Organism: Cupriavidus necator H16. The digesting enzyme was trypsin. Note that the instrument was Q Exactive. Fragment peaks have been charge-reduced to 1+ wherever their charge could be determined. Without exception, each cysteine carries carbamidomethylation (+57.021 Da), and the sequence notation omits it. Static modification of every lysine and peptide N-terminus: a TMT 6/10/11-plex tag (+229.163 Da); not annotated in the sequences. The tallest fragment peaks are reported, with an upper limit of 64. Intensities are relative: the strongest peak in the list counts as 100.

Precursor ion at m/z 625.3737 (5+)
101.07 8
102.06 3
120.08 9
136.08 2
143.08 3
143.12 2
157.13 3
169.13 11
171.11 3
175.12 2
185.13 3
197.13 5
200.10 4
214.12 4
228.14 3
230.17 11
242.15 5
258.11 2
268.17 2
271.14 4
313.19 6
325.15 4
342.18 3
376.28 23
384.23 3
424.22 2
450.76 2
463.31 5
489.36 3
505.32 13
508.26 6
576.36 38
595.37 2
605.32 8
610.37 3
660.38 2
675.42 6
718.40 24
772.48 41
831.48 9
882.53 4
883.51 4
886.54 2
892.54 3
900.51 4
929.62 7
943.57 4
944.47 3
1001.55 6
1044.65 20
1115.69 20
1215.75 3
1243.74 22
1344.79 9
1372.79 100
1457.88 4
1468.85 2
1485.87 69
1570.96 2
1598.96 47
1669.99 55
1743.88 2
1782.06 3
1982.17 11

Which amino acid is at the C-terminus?
K = lysine.

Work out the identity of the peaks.
101.07 is imm Q | 102.06 is imm E | 143.08 is int AA | 143.12 is int AV-CO | 157.13 is int LA-CO | 169.13 is int PV-CO | 171.11 is int AV | 185.13 is int LA | 197.13 is int PV | 200.10 is int AQ | 214.12 is int AAA | 228.14 is int VQ | 230.17 is cleaved tag | 242.15 is int IQ | 258.11 is int QE | 268.17 is int PVA | 271.14 is int QAA | 313.19 is int AIQ | 342.18 is int QAAA | 376.28 is y1 | 384.23 is int AIQA | 505.32 is y2 | 576.36 is y3 | 675.42 is y4 | 772.48 is y5 | 882.53 is y6-H2O | 883.51 is y6-NH3 | 929.62 is b5 | 1044.65 is b6 | 1115.69 is b7 | 1215.75 is a8 | 1243.74 is b8 | 1344.79 is a9 | 1372.79 is b9 | 1457.88 is a10 | 1468.85 is b10-NH3 | 1485.87 is b10 | 1570.96 is a11 | 1598.96 is b11 | 1669.99 is b12 | 1982.17 is b15

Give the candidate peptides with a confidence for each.
1) ALSAKDAQELLAIQAAAVQPVAEK, probability 99%

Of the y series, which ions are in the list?
y1, y2, y3, y4 and y5.

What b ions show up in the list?
b5, b6, b7, b8, b9, b10, b11, b12 and b15.